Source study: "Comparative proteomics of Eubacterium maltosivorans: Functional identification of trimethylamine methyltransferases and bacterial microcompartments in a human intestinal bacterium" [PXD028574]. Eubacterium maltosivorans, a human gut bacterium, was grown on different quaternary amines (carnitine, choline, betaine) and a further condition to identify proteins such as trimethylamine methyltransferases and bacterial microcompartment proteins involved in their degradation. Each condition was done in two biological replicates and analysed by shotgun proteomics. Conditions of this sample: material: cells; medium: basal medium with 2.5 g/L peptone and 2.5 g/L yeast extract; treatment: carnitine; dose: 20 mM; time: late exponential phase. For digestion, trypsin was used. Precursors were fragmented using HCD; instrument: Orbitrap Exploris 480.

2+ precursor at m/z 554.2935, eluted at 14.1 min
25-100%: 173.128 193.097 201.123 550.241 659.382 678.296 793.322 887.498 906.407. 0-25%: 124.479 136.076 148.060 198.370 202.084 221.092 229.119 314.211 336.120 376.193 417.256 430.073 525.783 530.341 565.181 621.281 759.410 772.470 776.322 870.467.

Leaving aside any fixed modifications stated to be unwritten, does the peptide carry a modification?
None.

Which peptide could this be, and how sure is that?
GYDLELNRK [high, 99%]

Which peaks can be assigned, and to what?
136.076	Y immonium
193.097	a2
221.092	b2
336.120	b3
417.256	y3
525.783	y8^2
530.341	y4
659.382	y5
772.470	y6
870.467	y7-NH3
887.498	y7

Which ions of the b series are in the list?
b2 and b3.